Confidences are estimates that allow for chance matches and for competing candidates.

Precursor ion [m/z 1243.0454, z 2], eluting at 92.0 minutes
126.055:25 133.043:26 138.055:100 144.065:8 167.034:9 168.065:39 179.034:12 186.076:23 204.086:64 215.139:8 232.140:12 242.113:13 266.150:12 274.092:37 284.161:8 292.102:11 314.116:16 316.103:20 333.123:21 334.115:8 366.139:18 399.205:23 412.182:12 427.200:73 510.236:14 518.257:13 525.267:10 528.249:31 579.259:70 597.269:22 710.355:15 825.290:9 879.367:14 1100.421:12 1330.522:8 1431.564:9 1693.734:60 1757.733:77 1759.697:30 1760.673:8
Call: C[Pyro-carbamidomethyl]AVITSIPASATTEFQC[Carbamidomethyl]NGM[Oxidation]DGR (0.40)
Observed mass: 2484.076 Da
Assignments: 232.140 (y2); 825.290 (y7); 1100.421 (y9); 1330.522 (y11); 1431.564 (y12); 1757.733 (y16); 879.367 (y16 2+); 314.116 (b3); 427.200 (b4); 528.249 (b5); 1693.734 (y16-CH4SO); 510.236 (b5-H2O); 597.269 (b6-H2O); 710.355 (b7-H2O); 399.205 (a4); 133.043 (immonium C(cam))

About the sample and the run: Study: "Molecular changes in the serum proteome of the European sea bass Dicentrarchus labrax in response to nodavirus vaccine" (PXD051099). Source organism: Dicentrarchus labrax. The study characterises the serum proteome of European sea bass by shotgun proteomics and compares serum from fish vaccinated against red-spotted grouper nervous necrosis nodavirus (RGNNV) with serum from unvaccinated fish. The sample: material: blood serum. The proteins had been digested by trypsin. Instrument = Orbitrap Exploris 480.